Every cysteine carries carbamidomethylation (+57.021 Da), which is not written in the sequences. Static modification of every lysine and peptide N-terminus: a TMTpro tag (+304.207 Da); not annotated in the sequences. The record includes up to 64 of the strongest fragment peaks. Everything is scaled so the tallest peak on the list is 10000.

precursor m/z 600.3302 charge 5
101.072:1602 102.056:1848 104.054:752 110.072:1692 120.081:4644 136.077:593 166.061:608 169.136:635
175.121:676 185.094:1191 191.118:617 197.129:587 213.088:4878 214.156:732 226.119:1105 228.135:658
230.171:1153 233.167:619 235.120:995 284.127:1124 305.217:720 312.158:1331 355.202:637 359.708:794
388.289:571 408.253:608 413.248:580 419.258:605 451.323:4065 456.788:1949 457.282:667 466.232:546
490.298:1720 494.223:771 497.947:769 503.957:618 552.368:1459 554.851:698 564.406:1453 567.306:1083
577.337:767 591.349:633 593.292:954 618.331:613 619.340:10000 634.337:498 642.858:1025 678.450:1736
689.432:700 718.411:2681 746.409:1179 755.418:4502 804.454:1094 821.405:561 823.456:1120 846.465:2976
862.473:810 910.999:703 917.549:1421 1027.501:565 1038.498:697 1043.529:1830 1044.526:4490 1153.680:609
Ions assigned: 451.323 (y1), 552.368 (y2), 689.432 (y3), 804.454 (y4), 917.549 (y5), 1153.680 (y7), 577.337 (y7++), 642.858 (y8++), 755.418 (y10++), 503.957 (y10+++), 862.473 (y12++), 910.999 (y13++), 419.258 (b2), 490.298 (b3), 619.340 (b4), 718.411 (b5), 846.465 (b6), 634.337 (y8-NH3++), 746.409 (y10-H2O++), 591.349 (a4), 169.136 (int. VP-CO), 185.094 (int. PD-CO), 197.129 (int. VP), 213.088 (int. PD), 226.119 (int. PQ), 228.135 (int. VQ), 284.127 (int. APD), 312.158 (int. PDV), 494.223 (int. PQMH), 593.292 (int. PQMHV), 101.072 (Imm-Q), 102.056 (Imm-E), 104.054 (Imm-M), 110.072 (Imm-H), 120.081 (Imm-F), 305.217 (whole tag)
Best match: GGAEVQIFAPDVPQMHVIDHTK (99%)
PTMs: only the fixed ones; Formula: C122[13C]14H215N31[15N]4O38S; Calculated mass: 2996.6039 Da; Mass error: +3.6 ppm; Share of listed intensity explained: 69%; Bond coverage: 15 of 21; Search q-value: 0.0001

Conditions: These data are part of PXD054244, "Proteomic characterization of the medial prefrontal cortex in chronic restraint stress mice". Material from Mus musculus was analysed. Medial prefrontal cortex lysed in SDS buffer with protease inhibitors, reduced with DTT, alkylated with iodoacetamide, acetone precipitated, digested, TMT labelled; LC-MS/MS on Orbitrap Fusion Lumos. Recorded for this sample: material: medial prefrontal cortex. Cleavage enzyme: trypsin. Measured on Orbitrap Fusion Lumos.